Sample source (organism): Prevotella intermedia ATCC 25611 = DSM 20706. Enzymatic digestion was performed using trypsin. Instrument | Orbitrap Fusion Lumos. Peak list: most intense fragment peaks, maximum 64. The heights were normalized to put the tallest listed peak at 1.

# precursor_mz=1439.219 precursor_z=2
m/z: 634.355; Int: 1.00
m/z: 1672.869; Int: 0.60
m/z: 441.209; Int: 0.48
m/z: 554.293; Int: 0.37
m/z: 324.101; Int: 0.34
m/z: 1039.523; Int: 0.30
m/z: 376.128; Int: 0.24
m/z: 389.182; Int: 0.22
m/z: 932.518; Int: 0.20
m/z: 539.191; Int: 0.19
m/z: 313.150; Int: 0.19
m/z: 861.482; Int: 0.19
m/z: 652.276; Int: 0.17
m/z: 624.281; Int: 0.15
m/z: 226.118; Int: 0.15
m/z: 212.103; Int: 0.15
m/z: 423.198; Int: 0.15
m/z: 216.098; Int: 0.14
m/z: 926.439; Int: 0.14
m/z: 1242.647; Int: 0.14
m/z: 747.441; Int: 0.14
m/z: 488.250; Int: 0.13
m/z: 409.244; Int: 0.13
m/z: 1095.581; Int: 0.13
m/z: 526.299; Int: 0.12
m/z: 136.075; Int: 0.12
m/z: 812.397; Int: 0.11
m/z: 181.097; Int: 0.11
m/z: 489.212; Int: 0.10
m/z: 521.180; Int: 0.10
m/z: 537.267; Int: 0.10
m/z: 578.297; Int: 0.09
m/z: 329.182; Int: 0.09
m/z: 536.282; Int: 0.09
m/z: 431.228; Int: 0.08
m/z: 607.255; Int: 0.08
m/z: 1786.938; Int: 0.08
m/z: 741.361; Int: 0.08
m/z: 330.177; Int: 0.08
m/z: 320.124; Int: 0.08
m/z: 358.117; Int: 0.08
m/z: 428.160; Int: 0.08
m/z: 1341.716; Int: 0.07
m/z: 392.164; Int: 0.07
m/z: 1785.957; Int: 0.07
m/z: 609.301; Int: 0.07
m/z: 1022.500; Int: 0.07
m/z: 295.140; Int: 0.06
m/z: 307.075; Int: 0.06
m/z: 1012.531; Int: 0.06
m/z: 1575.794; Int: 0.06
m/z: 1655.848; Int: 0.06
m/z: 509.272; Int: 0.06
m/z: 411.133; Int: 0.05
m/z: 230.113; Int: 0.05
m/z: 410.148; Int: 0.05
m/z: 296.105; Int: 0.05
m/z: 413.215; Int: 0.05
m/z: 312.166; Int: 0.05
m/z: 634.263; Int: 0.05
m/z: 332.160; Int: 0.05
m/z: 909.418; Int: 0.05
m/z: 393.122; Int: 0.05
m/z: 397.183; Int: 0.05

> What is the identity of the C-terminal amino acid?
K (lysine).

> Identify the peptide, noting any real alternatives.
YC[Carbamidomethyl]SQLPNTQIPSFVFYANLPQYVK, probability 0.99

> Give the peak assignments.
409.244 (y3), 634.355 (y5), 747.441 (y6), 861.482 (y7), 932.518 (y8), 1095.581 (y9), 1242.647 (y10), 1341.716 (y11), 1672.869 (y14), 1785.957 (y15), 324.101 (b2), 411.133 (b3), 539.191 (b4), 652.276 (b5), 1655.848 (y14-NH3), 393.122 (b3-H2O), 521.180 (b4-H2O), 634.263 (b5-H2O), 296.105 (a2), 624.281 (a5), 212.103 (int(PN)), 216.098 (int(SQ)), 226.118 (int(PQ)), 230.113 (int(TQ)), 295.140 (int(PNT-H2O)), 313.150 (int(PNT)), 329.182 (int(SQL)), 332.160 (int(PSF)), 358.117 (int(C[Carbamidomethyl]SQ-H2O)), 376.128 (int(C[Carbamidomethyl]SQ)), 389.182 (int(PQY)), 431.228 (int(PSFV)), 441.209 (int(PNTQ)), 488.250 (int(PQYV)), 489.212 (int(C[Carbamidomethyl]SQL)), 554.293 (int(PNTQI)), 578.297 (int(PSFVF)), 741.361 (int(PSFVFY)), 136.075 (imm(Y))

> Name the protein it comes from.
GTPase Der (der, A0A0S3ULG1), residues 385 to 408.